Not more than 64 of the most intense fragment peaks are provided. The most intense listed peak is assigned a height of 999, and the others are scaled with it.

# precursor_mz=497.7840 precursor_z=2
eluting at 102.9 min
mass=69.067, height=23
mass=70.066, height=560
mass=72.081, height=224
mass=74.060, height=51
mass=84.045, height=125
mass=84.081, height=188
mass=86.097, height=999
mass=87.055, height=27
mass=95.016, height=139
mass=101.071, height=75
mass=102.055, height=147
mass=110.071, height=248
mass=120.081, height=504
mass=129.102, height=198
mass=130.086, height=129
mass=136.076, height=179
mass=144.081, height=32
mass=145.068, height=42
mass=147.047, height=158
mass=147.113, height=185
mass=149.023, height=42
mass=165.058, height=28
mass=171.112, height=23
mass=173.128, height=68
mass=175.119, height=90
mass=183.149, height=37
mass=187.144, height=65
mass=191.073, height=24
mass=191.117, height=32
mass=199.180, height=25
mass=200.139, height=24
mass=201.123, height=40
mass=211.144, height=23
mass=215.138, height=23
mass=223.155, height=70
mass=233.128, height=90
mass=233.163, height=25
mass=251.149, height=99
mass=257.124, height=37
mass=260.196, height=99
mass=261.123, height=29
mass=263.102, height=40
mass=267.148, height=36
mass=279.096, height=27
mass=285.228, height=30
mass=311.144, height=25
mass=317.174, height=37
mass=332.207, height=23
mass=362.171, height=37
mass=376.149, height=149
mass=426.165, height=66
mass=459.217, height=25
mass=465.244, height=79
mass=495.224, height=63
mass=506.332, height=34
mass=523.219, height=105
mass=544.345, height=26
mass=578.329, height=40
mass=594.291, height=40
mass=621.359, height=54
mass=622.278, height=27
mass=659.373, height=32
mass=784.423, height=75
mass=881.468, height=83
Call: IPYDFVIK (0.99)
Formula: C50H75N9O12 | Monoisotopic mass: 993.5535 Da | Species: Schistosoma mansoni | Residues whose order the peaks leave open: F5-V6
Fragment matches: 70.07 = imm P | 72.08 = imm V | 84.08 = imm K-NH3 | 86.10 = imm L/I | 120.08 = imm F | 129.10 = y1-H2O | 130.09 = y1-NH3 | 136.08 = imm Y | 147.11 = y1 | 183.15 = a2 | 211.14 = b2 | 233.13 = internal PY-CO | 260.20 = y2 | 261.12 = internal PY | 263.10 = internal DF | 279.10 = internal YD | 362.17 = internal DFV | 376.15 = internal PYD | 426.17 = internal YDF | 506.33 = y4 | 523.22 = internal PYDF | 621.36 = y5 | 784.42 = y6 | 881.47 = y7
Probable co-eluting peptide: HLVDLEGADGLNLK (3+, m/z 498.60): 251.15 = b2 | 465.24 = b4 | 544.35 = y5 | 578.33 = b5 | 659.37 = y6

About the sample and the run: Species of origin: Schistosoma mansoni. Sample details: material: male head; time: adult, 45 days after mouse infection; sex: male. Digestion: trypsin.